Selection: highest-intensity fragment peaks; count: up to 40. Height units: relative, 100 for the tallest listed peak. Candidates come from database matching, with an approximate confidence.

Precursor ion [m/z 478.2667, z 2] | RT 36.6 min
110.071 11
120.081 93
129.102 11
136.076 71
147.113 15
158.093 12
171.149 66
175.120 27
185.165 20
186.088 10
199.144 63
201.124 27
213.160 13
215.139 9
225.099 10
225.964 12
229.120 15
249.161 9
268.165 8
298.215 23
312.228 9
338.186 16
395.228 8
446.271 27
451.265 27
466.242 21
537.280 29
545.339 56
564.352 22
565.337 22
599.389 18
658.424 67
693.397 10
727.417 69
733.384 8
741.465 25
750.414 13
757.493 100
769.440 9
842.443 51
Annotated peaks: 175.120 [y1 +R] | 338.186 [y2 +Y] | 451.265 [y3 +L] | 564.352 [y4 +I] | 727.417 [y5 +Y] | 842.443 [y6 +D] | 229.120 [b2 +ID] | 158.093 [y1-NH3] | 201.124 [a2] | 136.076 [imm. Y]
Proposed peptides:
- IDYILYR, probability 99%
Mods: none
Molecular formula: C46H70N10O12
Precursor error: +1.4 ppm
Share of listed intensity explained: 30%
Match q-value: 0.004
Observed mass: 954.519 Da
Order not fixed by the main ion series: none

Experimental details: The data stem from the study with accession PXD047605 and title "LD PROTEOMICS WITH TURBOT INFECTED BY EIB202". The sample was sourced from Scophthalmus maximus. The proteins were cleaved with trypsin. MS2 spectra: HCD, acquired on Q Exactive HF.